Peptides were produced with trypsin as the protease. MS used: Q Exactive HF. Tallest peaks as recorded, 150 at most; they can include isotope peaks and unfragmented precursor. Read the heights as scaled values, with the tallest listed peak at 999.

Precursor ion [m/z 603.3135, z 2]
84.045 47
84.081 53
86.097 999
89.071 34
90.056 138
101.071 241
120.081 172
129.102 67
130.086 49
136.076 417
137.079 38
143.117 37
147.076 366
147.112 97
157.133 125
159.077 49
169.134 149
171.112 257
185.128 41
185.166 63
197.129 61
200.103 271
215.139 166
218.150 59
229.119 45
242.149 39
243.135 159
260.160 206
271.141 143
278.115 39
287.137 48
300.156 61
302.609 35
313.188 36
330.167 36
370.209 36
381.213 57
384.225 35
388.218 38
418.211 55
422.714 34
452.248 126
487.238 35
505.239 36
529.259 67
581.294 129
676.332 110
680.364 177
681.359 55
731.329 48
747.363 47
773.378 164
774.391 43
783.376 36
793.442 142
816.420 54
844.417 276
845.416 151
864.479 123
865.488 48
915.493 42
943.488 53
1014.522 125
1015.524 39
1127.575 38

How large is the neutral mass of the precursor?
The neutral mass is 1204.612 Da, from (m/z − 1.00728) × 2.

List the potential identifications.
#1 LESAQFAAQLGA: 0.99

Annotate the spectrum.
Imm-L/I 86.097
y2 147.076
Imm-Q 101.071
y3 260.160
Imm-F 120.081
a2 215.139
b2 243.135
int. AAQ 271.141
y1 90.056
b6 676.332
b5 529.259
int. SAQ 287.137
b7 747.363
Imm-E-H2O 84.045
y3-H2O 242.149
y4 388.218
int. AQL 313.188
y4-H2O 370.209
b3 330.167
int. AAQL 384.225

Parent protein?
Dihydrolipoamide acetyltransferase component of pyruvate dehydrogenase complex (MLI01_19820, A0A4Y4BAF7, Microbacterium maritypicum), residues 577 to 588; number of other genes with the same peptide: 1.